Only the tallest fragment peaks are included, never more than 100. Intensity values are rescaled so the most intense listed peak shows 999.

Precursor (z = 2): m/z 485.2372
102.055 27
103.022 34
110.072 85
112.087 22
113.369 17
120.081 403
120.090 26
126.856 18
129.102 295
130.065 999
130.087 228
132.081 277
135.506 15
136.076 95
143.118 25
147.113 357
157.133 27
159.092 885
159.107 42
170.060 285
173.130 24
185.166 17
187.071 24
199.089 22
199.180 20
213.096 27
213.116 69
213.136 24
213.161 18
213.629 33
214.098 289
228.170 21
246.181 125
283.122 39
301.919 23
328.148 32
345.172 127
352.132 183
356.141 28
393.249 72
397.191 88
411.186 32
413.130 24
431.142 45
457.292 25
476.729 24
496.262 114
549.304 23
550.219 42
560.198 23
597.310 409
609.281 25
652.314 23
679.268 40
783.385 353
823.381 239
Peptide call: WWTCFVK
Confidence: secure, 99%
Modifications: none
Calculated monoisotopic mass: 968.4578 Da
Matched intensity: 52%
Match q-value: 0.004
Organism: Mus musculus
Precursor neutral mass: 968.460 Da
Order not fixed by the main ion series: none
Peak annotations:
mz,ion
120.081,imm. F
129.102,y1-18
130.087,y1-17
147.113,y1
159.092,imm. W
228.170,y2-18
246.181,y2
345.172,a2
352.132,internal TCF
393.249,y3
496.262,y4
597.310,y5
783.385,y6

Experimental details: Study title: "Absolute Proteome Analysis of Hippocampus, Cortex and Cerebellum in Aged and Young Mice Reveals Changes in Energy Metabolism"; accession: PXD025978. The sample material stems from Mus musculus. Sample details: strain: C57BL/10J; extract: SDS lysate, MED FASP LysC and trypsin digest. Protease used: trypsin. The fragmentation method was HCD, and the measurements were made on Q Exactive HF.